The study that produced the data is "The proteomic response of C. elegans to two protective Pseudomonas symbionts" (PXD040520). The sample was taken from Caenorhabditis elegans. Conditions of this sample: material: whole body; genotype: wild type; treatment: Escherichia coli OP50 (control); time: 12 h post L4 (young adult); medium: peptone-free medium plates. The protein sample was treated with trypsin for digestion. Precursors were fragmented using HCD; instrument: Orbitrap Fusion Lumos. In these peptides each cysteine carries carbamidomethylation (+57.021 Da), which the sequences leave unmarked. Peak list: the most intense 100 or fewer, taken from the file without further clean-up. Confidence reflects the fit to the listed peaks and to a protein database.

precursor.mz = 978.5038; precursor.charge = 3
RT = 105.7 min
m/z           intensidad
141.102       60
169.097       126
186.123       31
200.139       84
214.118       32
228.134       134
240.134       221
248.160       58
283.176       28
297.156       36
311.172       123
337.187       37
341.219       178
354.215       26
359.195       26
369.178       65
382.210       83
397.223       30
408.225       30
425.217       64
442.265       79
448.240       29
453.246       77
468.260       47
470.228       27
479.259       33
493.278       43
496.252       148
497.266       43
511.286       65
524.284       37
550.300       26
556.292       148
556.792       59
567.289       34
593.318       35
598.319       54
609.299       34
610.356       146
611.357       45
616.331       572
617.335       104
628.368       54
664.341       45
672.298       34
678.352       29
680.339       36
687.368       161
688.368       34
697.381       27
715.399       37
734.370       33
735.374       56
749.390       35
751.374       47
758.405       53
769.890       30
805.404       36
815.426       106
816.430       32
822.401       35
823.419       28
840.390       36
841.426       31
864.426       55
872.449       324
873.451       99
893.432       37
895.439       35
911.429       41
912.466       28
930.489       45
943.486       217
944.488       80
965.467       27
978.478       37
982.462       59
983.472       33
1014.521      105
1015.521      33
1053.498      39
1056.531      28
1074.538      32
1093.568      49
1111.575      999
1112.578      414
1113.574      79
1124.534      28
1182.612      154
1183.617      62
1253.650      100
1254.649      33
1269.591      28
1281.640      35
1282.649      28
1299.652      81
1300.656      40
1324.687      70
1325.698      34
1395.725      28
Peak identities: {"248.160": "y2 +TK", "448.240": "y4 +AE", "616.331": "y6 +PA", "687.368": "y7 +A", "758.405": "y8 +A", "815.426": "y9 +G", "872.449": "y10 +G", "943.486": "y11 +A", "1014.521": "y12 +A", "1111.575": "y13 +P", "556.292": "y13^2", "1182.612": "y14 +A", "1253.650": "y15 +A", "1324.687": "y16 +A", "1395.725": "y17 +A", "228.134": "b2 +NL", "341.219": "b3 +I", "442.265": "b4 +T", "628.368": "b6 +SV", "715.399": "b7 +S", "930.489": "b10 +SGA", "1074.538": "b12 +GS", "1299.652": "b15 +GPA", "359.195": "y3-18", "598.319": "y6-18", "1093.568": "y13-18", "511.286": "b5-18", "610.356": "b6-18", "1056.531": "b12-18", "1281.640": "b15-18", "200.139": "a2", "141.102": "internal-PA-28", "169.097": "internal-PA", "214.118": "internal-AAA", "240.134": "internal-APA", "297.156": "internal-PAAG", "311.172": "internal-APAA", "337.187": "internal-PAPA", "369.178": "internal-PAAE", "382.210": "internal-PAAAA", "408.225": "internal-PAPAA", "425.217": "internal-PAAGGA", "453.246": "internal-PAAAAA", "470.228": "internal-PAAET", "479.259": "internal-PAPAAA", "556.792": "y13^2 13C", "611.357": "b6-18 13C", "617.335": "y6 13C", "688.368": "y7 13C", "816.430": "y9 13C", "873.451": "y10 13C", "944.488": "y11 13C", "1015.521": "y12 13C", "1112.578": "y13 13C", "1113.574": "y13 13C2", "1183.617": "y14 13C", "1254.649": "y15 13C", "1282.649": "b15-18 13C", "1300.656": "b15 13C", "1325.698": "y16 13C"}
Plausible peptides:
1) NLITSVSSGAGSGPAPAAAAAAPAAGGAAPAAETK: 99%
Elemental formula: C124H205N37O45 | Precursor mass error: +0.2 ppm | Share of listed intensity explained: 81% | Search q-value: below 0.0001 | Measured neutral mass: 2932.490 Da